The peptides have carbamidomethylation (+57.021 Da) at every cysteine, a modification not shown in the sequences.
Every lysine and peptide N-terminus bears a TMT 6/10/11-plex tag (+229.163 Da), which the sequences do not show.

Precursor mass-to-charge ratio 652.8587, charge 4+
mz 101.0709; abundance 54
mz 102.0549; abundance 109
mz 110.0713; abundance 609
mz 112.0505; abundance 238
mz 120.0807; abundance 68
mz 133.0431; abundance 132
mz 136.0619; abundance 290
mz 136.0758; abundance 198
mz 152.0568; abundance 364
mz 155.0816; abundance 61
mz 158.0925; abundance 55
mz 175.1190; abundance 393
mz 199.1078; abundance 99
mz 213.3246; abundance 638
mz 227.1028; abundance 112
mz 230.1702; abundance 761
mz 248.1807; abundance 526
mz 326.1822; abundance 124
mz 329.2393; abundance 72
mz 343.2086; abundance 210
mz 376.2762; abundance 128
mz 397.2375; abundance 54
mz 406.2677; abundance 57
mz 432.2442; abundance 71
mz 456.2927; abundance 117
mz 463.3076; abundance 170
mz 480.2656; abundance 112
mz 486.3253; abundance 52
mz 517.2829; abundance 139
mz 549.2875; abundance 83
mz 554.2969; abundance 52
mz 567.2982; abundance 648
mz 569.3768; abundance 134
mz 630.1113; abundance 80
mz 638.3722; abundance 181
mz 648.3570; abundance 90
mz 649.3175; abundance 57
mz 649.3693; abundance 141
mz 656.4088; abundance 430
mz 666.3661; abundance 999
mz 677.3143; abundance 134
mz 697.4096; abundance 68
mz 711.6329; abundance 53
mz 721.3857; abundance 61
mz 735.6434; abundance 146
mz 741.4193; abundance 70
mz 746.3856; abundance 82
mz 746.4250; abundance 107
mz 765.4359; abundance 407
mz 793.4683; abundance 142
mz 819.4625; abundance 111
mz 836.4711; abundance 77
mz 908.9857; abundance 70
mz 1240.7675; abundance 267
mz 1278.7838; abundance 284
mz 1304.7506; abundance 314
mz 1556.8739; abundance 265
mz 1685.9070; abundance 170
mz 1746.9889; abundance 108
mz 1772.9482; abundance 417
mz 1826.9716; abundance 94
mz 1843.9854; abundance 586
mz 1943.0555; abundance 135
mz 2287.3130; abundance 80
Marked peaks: 175.12 (y1+); 343.21 (y3+); 456.29 (y4+); 569.38 (y5+); 656.41 (y6+); 793.47 (y7+); 397.24 (y7++); 1278.78 (y9+); 697.41 (y10++); 1556.87 (y11+); 1685.91 (y12+); 1772.95 (y13+); 1843.99 (y14+); 1943.06 (y15+); 648.36 (y15+++); 480.27 (b2+); 567.30 (b3+); 666.37 (b4+); 765.44 (b5+); 836.47 (b6+); 158.09 (y1-NH3+); 326.18 (y3-NH3+); 1826.97 (y14-NH3+); 549.29 (b3-H2O+); 638.37 (a4+); 486.33 (int KQ); 101.07 (imm Q); 102.05 (imm E); 110.07 (imm H); 136.08 (imm Y); 230.17 (whole tag)
Suggested sequence: SYSVVASEYDKQHSILPAR, very high
Modifications: only the fixed ones; Molecular formula: C111[13C]8H188N28[15N]2O35; Cleavages seen: 15 of 18; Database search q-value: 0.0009; Precursor neutral mass: 2607.406 Da; Residues the ladder does not order: S1-Y2, K11-Q12, P17-A18

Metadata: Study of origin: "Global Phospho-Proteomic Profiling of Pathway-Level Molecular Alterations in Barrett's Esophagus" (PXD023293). This sample is of Homo sapiens origin. Recorded for this sample: material: esophageal biopsy; multiplexed: Barrett's esophagus, paired adjacent normal and non-Barrett's control biopsies. Protease for the digest: trypsin. Instrument | Q Exactive HF-X. Charge deconvolution was applied to those fragments whose charge was readable.